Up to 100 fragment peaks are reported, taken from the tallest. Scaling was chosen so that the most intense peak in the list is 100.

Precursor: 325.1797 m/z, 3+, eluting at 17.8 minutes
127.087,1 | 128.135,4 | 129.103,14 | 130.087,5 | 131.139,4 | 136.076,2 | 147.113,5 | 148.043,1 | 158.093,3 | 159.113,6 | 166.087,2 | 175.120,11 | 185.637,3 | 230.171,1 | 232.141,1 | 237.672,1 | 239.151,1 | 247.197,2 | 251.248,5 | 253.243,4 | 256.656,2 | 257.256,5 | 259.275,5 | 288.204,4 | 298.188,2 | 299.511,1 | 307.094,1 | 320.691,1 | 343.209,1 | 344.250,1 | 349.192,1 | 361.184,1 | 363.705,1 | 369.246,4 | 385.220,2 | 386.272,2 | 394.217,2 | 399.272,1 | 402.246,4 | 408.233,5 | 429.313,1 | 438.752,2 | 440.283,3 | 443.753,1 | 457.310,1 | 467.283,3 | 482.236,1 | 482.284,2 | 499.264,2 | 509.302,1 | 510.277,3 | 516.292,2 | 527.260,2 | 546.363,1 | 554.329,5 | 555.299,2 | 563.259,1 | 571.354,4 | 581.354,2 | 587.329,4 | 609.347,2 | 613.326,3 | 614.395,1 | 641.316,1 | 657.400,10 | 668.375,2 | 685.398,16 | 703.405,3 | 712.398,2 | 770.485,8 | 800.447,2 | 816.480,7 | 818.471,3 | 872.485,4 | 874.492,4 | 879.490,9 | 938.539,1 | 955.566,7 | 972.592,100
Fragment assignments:
  147.11 y1
  349.19 y3
  394.22 y8(2+)
  443.75 y9(2+)
  343.21 b3
  129.10 y1-H2O
  130.09 y1-NH3
  159.11 a2
Possible identities:
  SVRPGGAAMK | good
Modifications: none
Elemental formula: C40H72N14O12S
Monoisotopic mass: 972.5175 Da
Precursor error: -0.2 ppm
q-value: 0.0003
From protein: Rho guanine nucleotide exchange factor 11 (ARHGEF11, O15085)
Protein positions: 71-80
Residues whose order the peaks leave open: P4-A7, A8-M9

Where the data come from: Derived from Homo sapiens. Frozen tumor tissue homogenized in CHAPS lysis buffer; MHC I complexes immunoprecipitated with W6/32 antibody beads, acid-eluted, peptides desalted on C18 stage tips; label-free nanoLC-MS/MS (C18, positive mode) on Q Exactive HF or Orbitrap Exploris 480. Sample details: material: lung tumor tissue; clinical group: non-small cell lung carcinoma; extract: MHC class I immunoprecipitation (W6/32), eluted peptides. Protease treatment was omitted before the peptides were measured.